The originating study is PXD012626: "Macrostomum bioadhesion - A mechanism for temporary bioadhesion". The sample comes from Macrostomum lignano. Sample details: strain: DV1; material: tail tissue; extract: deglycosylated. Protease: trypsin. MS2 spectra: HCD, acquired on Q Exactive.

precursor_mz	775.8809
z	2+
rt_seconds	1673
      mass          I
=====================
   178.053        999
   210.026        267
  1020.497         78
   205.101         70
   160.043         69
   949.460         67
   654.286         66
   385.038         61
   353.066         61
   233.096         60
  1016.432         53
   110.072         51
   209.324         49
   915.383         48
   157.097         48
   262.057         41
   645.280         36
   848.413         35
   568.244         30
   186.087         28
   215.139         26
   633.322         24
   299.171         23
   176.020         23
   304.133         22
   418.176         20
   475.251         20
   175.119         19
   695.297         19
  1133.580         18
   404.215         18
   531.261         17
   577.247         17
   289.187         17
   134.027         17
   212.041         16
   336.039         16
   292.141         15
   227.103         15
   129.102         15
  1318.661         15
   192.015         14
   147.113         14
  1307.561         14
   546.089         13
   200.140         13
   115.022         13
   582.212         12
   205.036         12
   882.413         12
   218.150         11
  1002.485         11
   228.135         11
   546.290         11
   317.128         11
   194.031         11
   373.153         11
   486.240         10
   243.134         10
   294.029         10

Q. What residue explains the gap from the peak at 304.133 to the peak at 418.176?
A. Subtraction gives 114.043, which matches the residue mass of asparagine (N) (114.043).

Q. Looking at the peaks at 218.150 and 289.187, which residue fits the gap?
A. Taking the difference yields 71.037, in agreement with alanine (A), residue mass 71.037.

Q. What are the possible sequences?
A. {"TMANLATSQSAADAAK": "almost certain, 99%"}

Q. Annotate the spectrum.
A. y11+ at 1020.497, a2+ at 205.101, y10+ at 949.460, b2+ at 233.096, y9+ at 848.413, y7+ at 633.322, b3+ at 304.133, b4+ at 418.176, y5+ at 475.251, y12+ at 1133.580, y4+ at 404.215, b5+ at 531.261, y3+ at 289.187, y1-H2O+ at 129.102, y14+ at 1318.661, y1+ at 147.113, y2-H2O+ at 200.140, y2+ at 218.150, y11-H2O+ at 1002.485, y6+ at 546.290

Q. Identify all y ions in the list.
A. y1, y2, y3, y4, y5, y6, y7, y9, y10, y11, y12 and y14.